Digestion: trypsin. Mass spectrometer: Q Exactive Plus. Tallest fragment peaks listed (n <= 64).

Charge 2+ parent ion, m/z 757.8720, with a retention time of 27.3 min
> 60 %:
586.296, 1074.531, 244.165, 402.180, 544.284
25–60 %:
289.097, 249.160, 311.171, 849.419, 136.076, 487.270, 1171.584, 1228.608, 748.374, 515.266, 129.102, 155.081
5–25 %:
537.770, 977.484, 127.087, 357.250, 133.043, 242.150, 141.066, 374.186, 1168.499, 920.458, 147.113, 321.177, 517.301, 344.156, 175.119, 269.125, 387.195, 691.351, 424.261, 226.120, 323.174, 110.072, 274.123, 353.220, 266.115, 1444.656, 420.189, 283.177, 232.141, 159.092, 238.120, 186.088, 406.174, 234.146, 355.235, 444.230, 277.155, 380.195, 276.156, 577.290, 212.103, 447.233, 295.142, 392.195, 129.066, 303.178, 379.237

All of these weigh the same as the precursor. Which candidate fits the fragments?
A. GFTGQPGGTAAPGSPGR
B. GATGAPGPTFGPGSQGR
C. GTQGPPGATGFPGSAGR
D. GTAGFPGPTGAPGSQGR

C: GTQGPPGATGFPGSAGR. The b and y ion matches total 2 for A, 5 for B, 16 for C and 4 for D.

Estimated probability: 99%
Marked peaks: 127.087 -> GP-CO internal, 129.066 -> GA internal, 141.066 -> b2-H2O, 155.081 -> GP internal, 175.119 -> y1, 186.088 -> QG internal, 226.120 -> PGA internal, 232.141 -> y2, 269.125 -> b3-H2O, 303.178 -> y3, 323.174 -> PPGA internal, 344.156 -> b4, 380.195 -> QGPP internal, 447.233 -> y5, 537.770 -> y12 2+, 544.284 -> y6, 577.290 -> y13-H2O 2+, 586.296 -> y13 2+, 691.351 -> y7, 748.374 -> y8, 849.419 -> y9, 920.458 -> y10, 977.484 -> y11, 1074.531 -> y12, 1171.584 -> y13, 1228.608 -> y14